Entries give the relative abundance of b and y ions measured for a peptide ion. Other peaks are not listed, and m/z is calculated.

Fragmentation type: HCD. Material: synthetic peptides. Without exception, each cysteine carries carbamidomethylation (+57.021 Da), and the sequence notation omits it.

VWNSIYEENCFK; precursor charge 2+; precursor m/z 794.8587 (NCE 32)
147.113 <5%> [y1]
286.155 <60%> [b2]
294.181 <6%> [y2]
400.198 <13%> [b3]
454.212 <17%> [y3]
487.230 <10%> [b4]
568.255 <24%> [y4]
600.314 <2%> [b5]
697.297 <24%> [y5]
826.340 <32%> [y6]
989.403 <100%> [y7]
1102.487 <23%> [y8]
1189.519 <29%> [y9]
1303.562 <48%> [y10]

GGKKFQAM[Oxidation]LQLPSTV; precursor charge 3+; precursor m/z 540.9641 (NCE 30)
118.086 <37%> [y1]
219.134 <50%> [y2]
243.145 <3%> [b3]
306.166 <3%> [y3]
359.206 <1%> [b7^2]
371.240 <3%> [b4]
403.219 <21%> [y4]
432.723 <7%> [b8^2]
489.266 <13%> [b9^2]
516.303 <2%> [y5]
518.309 <3%> [b5]
553.295 <69%> [b10^2]
609.837 <100%> [b11^2]
644.361 <2%> [y6]
646.367 <8%> [b6]
658.363 <10%> [b12^2]
701.879 <10%> [b13^2]
717.404 <4%> [b7]
752.403 <5%> [b14^2]
864.440 <4%> [b8]
977.524 <6%> [b9]
1105.582 <6%> [b10]
1218.666 <7%> [b11]

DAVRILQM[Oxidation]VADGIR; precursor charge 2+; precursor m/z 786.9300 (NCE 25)
175.119 <9%> [y1]
345.224 <100%> [y3]
442.241 <2%> [b4]
531.289 <3%> [y5]
557.308 <2%> [b10^2]
643.332 <2%> [b12^2]
668.409 <2%> [b6]
729.417 <60%> [y13^2]
905.451 <1%> [y8]
1018.535 <3%> [y9]
1042.571 <2%> [b9]
1113.609 <2%> [b10]
1131.619 <2%> [y10]
1228.635 <59%> [b11]
1285.657 <3%> [b12]
1398.741 <4%> [b13]

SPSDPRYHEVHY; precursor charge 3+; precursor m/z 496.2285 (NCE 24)
182.081 <2%> [y1]
185.092 <7%> [b2]
319.140 <4%> [y2]
387.151 <26%> [b4]
418.208 <2%> [y3]
535.239 <2%> [b9^2]
550.767 <100%> [y8^2]
584.773 <1%> [b10^2]
608.281 <2%> [y9^2]
651.797 <18%> [y10^2]
653.302 <3%> [b11^2]
700.323 <4%> [y11^2]

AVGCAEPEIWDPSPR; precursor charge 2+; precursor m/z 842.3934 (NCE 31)
171.113 <7%> [b2]
175.119 <9%> [y1]
228.134 <4%> [b3]
272.172 <3%> [y2]
388.165 <4%> [b4]
456.257 <100%> [y4]
459.202 <2%> [b5]
548.775 <4%> [y9^2]
571.283 <6%> [y5]
588.245 <5%> [b6]
757.363 <10%> [y6]
870.447 <6%> [y7]
927.424 <1%> [b9]
999.489 <4%> [y8]
1096.542 <80%> [y9]
1225.585 <15%> [y10]
1296.622 <13%> [y11]
1513.674 <6%> [y13]

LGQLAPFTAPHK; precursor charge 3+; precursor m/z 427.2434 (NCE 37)
147.113 <9%> [y1]
171.113 <12%> [b2]
284.172 <37%> [y2]
299.171 <63%> [b3]
381.224 <100%> [y3]
399.219 <15%> [y7^2]
412.255 <8%> [b4]
452.262 <12%> [y4]
483.293 <7%> [b5]
553.309 <26%> [y5]
580.345 <1%> [b6]
700.378 <16%> [y6]
797.430 <20%> [y7]
868.468 <4%> [y8]
981.552 <1%> [y9]

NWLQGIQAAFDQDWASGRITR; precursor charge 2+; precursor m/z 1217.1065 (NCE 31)
175.119 <17%> [y1]
276.167 <3%> [y2]
301.130 <29%> [b2]
389.251 <5%> [y3]
414.214 <22%> [b3]
542.272 <3%> [b4]
545.352 <3%> [y4]
595.307 <18%> [y10^2]
599.294 <14%> [b5]
689.405 <3%> [y6]
712.378 <12%> [b6]
760.442 <3%> [y7]
761.873 <3%> [y13^2]
797.392 <5%> [y14^2]
840.436 <7%> [b7]
861.421 <8%> [y15^2]
911.473 <8%> [b8]
946.522 <100%> [y8]
982.510 <7%> [b9]
1010.503 <10%> [y18^2]
1067.045 <17%> [y19^2]
1129.579 <8%> [b10]
1160.085 <8%> [y20^2]
1189.607 <88%> [y10]
1244.606 <15%> [b11]
1304.634 <4%> [y11]
1487.691 <12%> [b13]
1522.740 <3%> [y13]
1721.835 <4%> [y15]
1891.941 <4%> [y17]

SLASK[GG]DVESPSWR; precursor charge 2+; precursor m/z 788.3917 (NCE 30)
175.119 <9%> [y1]
201.123 <35%> [b2]
272.160 <15%> [b3]
359.193 <3%> [b4]
361.198 <4%> [y2]
448.230 <5%> [y3]
545.283 <57%> [y4]
601.330 <7%> [b5]
609.299 <22%> [y9^2]
632.315 <69%> [y5]
652.815 <33%> [y10^2]
688.334 <30%> [y11^2]
716.357 <9%> [b6]
744.876 <3%> [y12^2]
761.358 <65%> [y6]
815.426 <10%> [b7]
860.426 <45%> [y7]
944.468 <6%> [b8]
975.453 <100%> [y8]
1031.500 <7%> [b9]
1217.591 <18%> [y9]
1304.623 <25%> [y10]
1375.660 <17%> [y11]

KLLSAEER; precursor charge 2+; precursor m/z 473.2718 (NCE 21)
175.119 <19%> [y1]
242.186 <23%> [b2]
304.162 <7%> [y2]
355.270 <16%> [b3]
409.224 <2%> [y7^2]
433.204 <4%> [y3]
442.302 <2%> [b4]
504.241 <9%> [y4]
513.340 <2%> [b5]
591.273 <44%> [y5]
642.382 <6%> [b6]
704.357 <100%> [y6]
771.425 <15%> [b7]
817.441 <73%> [y7]

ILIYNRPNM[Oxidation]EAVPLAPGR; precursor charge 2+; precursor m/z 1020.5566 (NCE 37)
175.119 <58%> [y1]
227.175 <94%> [b2]
329.193 <78%> [y3]
340.259 <24%> [b3]
400.230 <25%> [y4]
610.367 <100%> [y6]
709.436 <21%> [y7]
773.467 <39%> [b6]
780.473 <40%> [y8]
909.515 <23%> [y9]
984.562 <12%> [b8]
1267.646 <23%> [y12]
1430.746 <14%> [b12]

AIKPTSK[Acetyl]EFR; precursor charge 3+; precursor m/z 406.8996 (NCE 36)
175.119 <39%> [y1]
185.128 <11%> [b2]
311.171 <3%> [y4^2]
322.187 <82%> [y2]
354.687 <1%> [y5^2]
410.276 <1%> [b4]
451.230 <51%> [y3]
453.738 <17%> [y7^2]
511.324 <1%> [b5]
517.785 <6%> [y8^2]
598.356 <1%> [b6]
621.336 <23%> [y4]
708.367 <47%> [y5]
809.415 <52%> [y6]
906.468 <100%> [y7]

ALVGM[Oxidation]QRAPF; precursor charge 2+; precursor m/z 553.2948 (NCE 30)
166.086 <2%> [y1]
185.128 <79%> [b2]
263.139 <60%> [y2]
284.197 <10%> [b3]
334.176 <6%> [y3]
341.218 <4%> [b4]
383.189 <8%> [y6^2]
386.710 <3%> [b7^2]
411.700 <8%> [y7^2]
422.229 <3%> [b8^2]
461.234 <45%> [y8^2]
488.254 <2%> [b5]
490.277 <9%> [y4]
517.776 <6%> [y9^2]
618.336 <17%> [y5]
765.371 <12%> [y6]
772.413 <7%> [b7]
822.393 <100%> [y7]
843.451 <21%> [b8]
921.461 <44%> [y8]

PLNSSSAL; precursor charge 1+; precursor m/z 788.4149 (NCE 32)
203.139 <11%> [y2]
211.144 <16%> [b2]
290.171 <6%> [y3]
325.187 <56%> [b3]
412.219 <100%> [b4]
499.251 <48%> [b5]
586.283 <13%> [b6]
657.320 <17%> [b7]

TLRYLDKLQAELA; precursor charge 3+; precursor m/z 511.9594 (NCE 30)
203.139 <62%> [y2]
215.139 <14%> [b2]
371.240 <21%> [b3]
445.758 <9%> [b7^2]
502.300 <16%> [b8^2]
566.330 <27%> [b9^2]
601.848 <47%> [b10^2]
647.388 <32%> [b5]
666.370 <100%> [b11^2]
722.912 <27%> [b12^2]
762.414 <53%> [b6]
890.509 <7%> [b7]
1003.594 <14%> [b8]